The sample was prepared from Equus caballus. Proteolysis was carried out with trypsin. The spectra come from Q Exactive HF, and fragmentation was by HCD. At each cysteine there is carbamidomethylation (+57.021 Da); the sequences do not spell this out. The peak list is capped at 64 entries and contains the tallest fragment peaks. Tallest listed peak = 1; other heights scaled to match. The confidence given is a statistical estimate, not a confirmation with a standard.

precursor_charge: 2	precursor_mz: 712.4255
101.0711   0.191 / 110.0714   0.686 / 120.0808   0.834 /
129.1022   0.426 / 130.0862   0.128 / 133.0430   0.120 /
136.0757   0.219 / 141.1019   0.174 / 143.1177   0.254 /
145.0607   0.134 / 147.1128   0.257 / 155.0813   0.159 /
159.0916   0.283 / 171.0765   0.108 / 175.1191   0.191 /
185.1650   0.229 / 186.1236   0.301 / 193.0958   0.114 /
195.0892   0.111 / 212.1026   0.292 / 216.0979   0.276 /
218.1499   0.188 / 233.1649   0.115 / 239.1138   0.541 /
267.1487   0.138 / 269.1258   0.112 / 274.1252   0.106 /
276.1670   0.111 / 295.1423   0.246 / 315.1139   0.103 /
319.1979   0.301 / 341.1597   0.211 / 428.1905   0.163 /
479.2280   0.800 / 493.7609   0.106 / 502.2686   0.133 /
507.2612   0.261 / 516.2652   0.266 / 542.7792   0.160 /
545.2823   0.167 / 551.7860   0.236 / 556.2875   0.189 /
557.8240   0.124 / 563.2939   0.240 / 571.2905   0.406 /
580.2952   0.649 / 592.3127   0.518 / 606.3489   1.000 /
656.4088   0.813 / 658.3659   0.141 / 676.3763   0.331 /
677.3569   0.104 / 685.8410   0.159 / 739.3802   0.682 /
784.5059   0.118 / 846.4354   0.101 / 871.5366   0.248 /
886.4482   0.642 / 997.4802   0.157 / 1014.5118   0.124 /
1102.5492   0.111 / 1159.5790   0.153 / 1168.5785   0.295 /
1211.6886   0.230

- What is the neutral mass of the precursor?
  1422.836 Da, i.e. (m/z − 1.00728) × 2.

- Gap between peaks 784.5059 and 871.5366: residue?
  Measured gap 87.0307 versus residue mass 87.0320: a match to serine (S).

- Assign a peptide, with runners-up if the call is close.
  LVPGWSKPITIGR
Probability correct: 99%

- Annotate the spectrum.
  159.0916 [imm(W)], 175.1191 [y1], 185.1650 [a2], 557.8240 [y10^2], 606.3489 [y11^2], 656.4088 [y6], 784.5059 [y7], 871.5366 [y8], 1211.6886 [y11]

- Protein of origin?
  Isocitrate dehydrogenase [NADP] (IDH2, A0A5F5PUT8), residues 180 to 192.